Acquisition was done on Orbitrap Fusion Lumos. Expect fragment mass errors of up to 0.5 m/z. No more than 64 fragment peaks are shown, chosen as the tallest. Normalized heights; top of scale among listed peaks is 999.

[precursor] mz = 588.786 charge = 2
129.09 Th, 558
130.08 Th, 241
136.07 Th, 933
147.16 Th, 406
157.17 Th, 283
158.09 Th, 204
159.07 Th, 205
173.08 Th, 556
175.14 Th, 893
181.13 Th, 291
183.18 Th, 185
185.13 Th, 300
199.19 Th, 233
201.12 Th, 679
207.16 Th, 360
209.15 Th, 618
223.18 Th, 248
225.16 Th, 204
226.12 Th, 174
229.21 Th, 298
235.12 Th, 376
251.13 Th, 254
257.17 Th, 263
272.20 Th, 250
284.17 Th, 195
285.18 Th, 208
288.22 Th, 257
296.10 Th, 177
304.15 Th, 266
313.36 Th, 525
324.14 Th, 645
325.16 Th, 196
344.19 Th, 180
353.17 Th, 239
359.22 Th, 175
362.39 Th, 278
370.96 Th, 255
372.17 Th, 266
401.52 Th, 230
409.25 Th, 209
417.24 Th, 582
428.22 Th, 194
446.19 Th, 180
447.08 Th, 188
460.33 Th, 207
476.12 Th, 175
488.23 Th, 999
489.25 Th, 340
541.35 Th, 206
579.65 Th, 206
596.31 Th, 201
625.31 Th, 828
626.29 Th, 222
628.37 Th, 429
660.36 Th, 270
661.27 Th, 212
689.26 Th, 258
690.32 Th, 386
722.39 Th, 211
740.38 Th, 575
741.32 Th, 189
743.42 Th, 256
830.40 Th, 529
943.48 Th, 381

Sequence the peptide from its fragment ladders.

The precursor has m/z 588.786 and charge 2+, which gives a neutral mass of 1175.557 Da.

The y series is read from the C-terminus and starts from water plus a proton (19.018):
y1 175.14: +156.12 = R
y2 304.15: +129.01 = E
y3 417.24: +113.09 = L/I
y4 488.23: +70.99 = A
y5 625.31: +137.08 = H
y6 740.38: +115.07 = D
Between the last y ion and the whole peptide (MH+): 436.18 = a gap that this step does not resolve

The b series is read from the N-terminus and starts from a proton (1.007):
b2 209.15: +208.14 = a gap that could be A + H
b3 324.14: +114.99 = D
b(n) 689.26: +365.12 = a gap that this step does not resolve

Joining the ladders at b 324.14 and y 740.38: 113.05 = L/I

These singly charged ions give only part of the sequence: <208.14>DLDHALER. Any L could be I.

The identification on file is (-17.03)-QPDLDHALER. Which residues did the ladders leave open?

The gap of 208.14 is (-17.03)-QP, calculated 208.085.
Its calculated mass is 1175.557 Da, and the precursor gives 1175.557.

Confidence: 0.99
Peak identities: y1 = 175.14 | y2 = 304.15 | y3 = 417.24 | y4 = 488.23 | y5 = 625.31 | y5^2 = 313.36 | y6 = 740.38 | b2 = 209.15 | b3 = 324.14 | b6 = 689.26 | y1-18 = 157.17 | y6-18 = 722.39 | a2 = 181.13 | a3 = 296.10 | a4 = 409.25 | prec-18^2 = 579.65 | y4 iso1 = 489.25 | y5 iso1 = 626.29 | y6 iso1 = 741.32